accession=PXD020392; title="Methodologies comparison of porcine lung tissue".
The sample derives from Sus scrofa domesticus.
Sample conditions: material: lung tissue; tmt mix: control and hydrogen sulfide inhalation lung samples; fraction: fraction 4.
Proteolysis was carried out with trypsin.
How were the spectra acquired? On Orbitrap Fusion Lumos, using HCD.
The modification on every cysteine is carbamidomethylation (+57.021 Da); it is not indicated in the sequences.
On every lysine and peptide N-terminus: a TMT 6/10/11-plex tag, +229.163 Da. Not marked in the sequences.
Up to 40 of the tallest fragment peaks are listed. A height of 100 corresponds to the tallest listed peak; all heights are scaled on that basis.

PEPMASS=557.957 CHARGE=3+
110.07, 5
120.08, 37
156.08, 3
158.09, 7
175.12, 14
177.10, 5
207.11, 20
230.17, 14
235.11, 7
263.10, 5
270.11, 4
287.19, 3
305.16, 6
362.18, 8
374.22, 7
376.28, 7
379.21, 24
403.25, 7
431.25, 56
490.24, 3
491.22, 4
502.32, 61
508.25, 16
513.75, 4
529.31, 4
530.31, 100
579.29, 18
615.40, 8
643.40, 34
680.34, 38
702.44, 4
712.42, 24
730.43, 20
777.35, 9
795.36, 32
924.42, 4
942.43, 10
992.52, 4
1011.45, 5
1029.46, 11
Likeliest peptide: GSGVLSFDTAEGFR
Confidence: almost certain
Modifications: only the fixed ones | Formula: C71[13C]4H115N18[15N]O24 | Measured neutral mass: 1670.849 Da
Peak identities: y1+ = 175.12 | y3+ = 379.21 | y4+ = 508.25 | y5+ = 579.29 | y6+ = 680.34 | y7+ = 795.36 | y8+ = 942.43 | y9+ = 1029.46 | b1+ = 287.19 | b2+ = 374.22 | b3+ = 431.25 | b4+ = 530.31 | b5+ = 643.40 | b6+ = 730.43 | b8+ = 992.52 | y1-NH3+ = 158.09 | y2-NH3+ = 305.16 | y3-NH3+ = 362.18 | y4-H2O+ = 490.24 | y4-NH3+ = 491.22 | y7-H2O+ = 777.35 | y8-H2O+ = 924.42 | y9-H2O+ = 1011.45 | b6-H2O+ = 712.42 | a3+ = 403.25 | a4+ = 502.32 | a5+ = 615.40 | a6+ = 702.44 | int(SF-CO) = 207.11 | int(SF) = 235.11 | int(FD) = 263.10 | Imm-F = 120.08 | tag ion = 230.17